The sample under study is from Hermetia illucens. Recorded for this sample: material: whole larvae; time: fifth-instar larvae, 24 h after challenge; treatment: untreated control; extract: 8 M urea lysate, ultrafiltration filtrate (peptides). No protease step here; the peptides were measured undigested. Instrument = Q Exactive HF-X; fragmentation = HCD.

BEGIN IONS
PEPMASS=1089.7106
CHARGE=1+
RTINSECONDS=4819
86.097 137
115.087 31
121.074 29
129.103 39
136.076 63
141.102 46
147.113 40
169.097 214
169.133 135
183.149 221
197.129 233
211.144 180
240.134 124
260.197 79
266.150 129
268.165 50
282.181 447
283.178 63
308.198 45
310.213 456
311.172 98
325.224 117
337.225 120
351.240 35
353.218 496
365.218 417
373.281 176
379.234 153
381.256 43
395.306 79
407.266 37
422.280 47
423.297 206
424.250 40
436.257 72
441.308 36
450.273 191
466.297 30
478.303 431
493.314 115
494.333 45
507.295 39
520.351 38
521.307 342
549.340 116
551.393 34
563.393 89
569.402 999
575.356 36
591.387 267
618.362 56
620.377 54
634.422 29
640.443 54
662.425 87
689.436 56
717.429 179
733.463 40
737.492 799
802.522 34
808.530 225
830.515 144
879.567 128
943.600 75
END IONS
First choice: PIAAPAPVLLK
Posterior probability: 0.90
Other candidates: -
PTMs: none; Molecular formula: C53H92N12O12; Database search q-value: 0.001; Order not shown by the fragments: P1-I2
Labelled peaks: 86.097 = imm(L/I); 129.103 = y1-18; 141.102 = int AP-28; 147.113 = y1; 169.097 = int AP; 169.133 = int PV-28; 183.149 = a2; 197.129 = int PV; 211.144 = b2; 240.134 = int AAP; 260.197 = y2; 266.150 = int PAP; 268.165 = int APV; 282.181 = b3; 310.213 = int PVL; 311.172 = int AAPA; 325.224 = a4; 353.218 = b4; 365.218 = int PAPV; 373.281 = y3; 422.280 = a5; 423.297 = int PVLL; 450.273 = b5; 478.303 = int PAPVL; 493.314 = a6; 521.307 = b6; 569.402 = y5; 591.387 = int PAPVLL; 618.362 = b7; 640.443 = y6; 689.436 = a8; 717.429 = b8; 737.492 = y7; 802.522 = a9; 808.530 = y8; 830.515 = b9; 879.567 = y9; 943.600 = b10